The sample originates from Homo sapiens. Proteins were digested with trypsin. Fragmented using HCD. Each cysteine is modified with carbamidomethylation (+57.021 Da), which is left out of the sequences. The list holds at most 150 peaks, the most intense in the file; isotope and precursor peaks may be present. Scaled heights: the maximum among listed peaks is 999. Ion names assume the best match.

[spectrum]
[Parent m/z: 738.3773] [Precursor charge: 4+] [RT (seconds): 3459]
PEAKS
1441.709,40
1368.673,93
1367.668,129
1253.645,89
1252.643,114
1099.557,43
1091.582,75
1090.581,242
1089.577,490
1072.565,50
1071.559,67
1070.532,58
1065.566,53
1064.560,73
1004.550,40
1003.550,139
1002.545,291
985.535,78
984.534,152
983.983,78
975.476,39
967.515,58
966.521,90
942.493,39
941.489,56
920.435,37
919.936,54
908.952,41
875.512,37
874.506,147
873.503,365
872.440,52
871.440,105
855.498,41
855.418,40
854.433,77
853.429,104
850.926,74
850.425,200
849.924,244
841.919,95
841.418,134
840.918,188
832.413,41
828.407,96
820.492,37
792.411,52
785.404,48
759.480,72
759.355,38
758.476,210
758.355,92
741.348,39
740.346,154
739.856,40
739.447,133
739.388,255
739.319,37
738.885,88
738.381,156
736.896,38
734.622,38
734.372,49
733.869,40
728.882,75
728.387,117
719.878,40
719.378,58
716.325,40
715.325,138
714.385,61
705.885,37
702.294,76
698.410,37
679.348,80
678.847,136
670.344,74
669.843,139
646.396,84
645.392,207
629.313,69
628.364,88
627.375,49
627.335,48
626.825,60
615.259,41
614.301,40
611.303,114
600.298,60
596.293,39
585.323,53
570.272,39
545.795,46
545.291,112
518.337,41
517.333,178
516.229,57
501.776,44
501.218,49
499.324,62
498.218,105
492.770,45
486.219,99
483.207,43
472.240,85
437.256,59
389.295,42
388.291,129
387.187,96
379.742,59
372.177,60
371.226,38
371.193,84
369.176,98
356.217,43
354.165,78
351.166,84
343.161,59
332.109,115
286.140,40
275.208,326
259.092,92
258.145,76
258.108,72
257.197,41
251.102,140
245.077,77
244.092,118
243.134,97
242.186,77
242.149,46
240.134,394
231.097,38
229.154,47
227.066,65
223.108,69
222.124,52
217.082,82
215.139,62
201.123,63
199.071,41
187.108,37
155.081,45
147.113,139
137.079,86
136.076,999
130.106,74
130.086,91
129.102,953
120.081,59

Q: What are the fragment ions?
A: y1 = 147.113, y2 = 275.208, y3 = 388.291, y4 = 517.333, y5 = 645.392, y6 = 758.476, y6^2 = 379.742, y7 = 873.503, y7^2 = 437.256, y8 = 1002.545, y8^2 = 501.776, y9 = 1089.577, y9^2 = 545.291, y10 = 1252.643, y10^2 = 626.825, y11 = 1367.668, y14^2 = 855.418, y15^2 = 919.936, y16^2 = 983.983, b2 = 258.145, b3 = 387.187, b4 = 516.229, b5 = 629.313, b6 = 758.355, b7 = 871.440, b8^2 = 492.770, b11^2 = 678.847, b12^2 = 728.387, b13^2 = 792.411, b14^2 = 849.924, y1-18 = 129.102, y1-17 = 130.086, y2-18 = 257.197, y4-18 = 499.324, y5-17 = 628.364, y6-17^2 = 371.226, y7-18 = 855.498, y9-18 = 1071.559, b2-18 = 240.134, b3-18 = 369.176, b4-18 = 498.218, b5-18 = 611.303, b6-18 = 740.346, b7-18 = 853.429, b8-18 = 966.521, b11-18^2 = 669.843, b12-18^2 = 719.378, b14-18^2 = 840.918, precursor-18^4 = 733.869, int. SE-18 = 199.071, int. EL-28 = 215.139, int. SE = 217.082, int. YS-28 = 223.108, int. ED-18 = 227.066, int. EE-28 = 231.097, int. LQ = 242.149, int. LK = 242.186, int. EL = 243.134, int. QD = 244.092, int. ED = 245.077, int. YS = 251.102, int. QE = 258.108, int. EE = 259.092, int. SED = 332.109, int. DVQ = 343.161, int. EEL-18 = 354.165, int. LEL = 356.217, int. LQE = 371.193, int. EEL = 372.177, int. KEDV = 472.240, int. EDLQ = 486.219, int. EELE = 501.218, immonium Y = 136.076, y1-18 iso1 = 130.106, immonium Y iso1 = 137.079, y3 iso1 = 389.295, y4 iso1 = 518.337, y9^2 iso1 = 545.795, y5 iso1 = 646.396, b11-18^2 iso1 = 670.344, b11^2 iso1 = 679.348, b12-18^2 iso1 = 719.878, b12^2 iso1 = 728.882, b6-18 iso1 = 741.348, b6 iso1 = 759.355, y6 iso1 = 759.480, b14-18^2 iso1 = 841.418, b14-18^2 iso2 = 841.919, b14^2 iso1 = 850.425, b14^2 iso2 = 850.926, b7-18 iso1 = 854.433, b7 iso1 = 872.440, y7 iso1 = 874.506, y7 iso2 = 875.512, y15^2 iso1 = 920.435, y8 iso1 = 1003.550, y8 iso2 = 1004.550, y9-18 iso1 = 1072.565, y9 iso1 = 1090.581, y9 iso2 = 1091.582, y10 iso1 = 1253.645, y11 iso1 = 1368.673

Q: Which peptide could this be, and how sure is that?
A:
  EKEELELLKEDVQDYSEDLQEIKK | secure

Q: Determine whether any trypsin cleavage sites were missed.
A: No cut occurred after K2, K9 and K23, so the count is 3.

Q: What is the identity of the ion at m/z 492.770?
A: For m/z 492.770, the assignment is b8^2: the first 8 residues (EKEELELL), charge 2+.

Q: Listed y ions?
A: y1, y2, y3, y4, y5, y6, y7, y8, y9, y10, y11, y14, y15 and y16.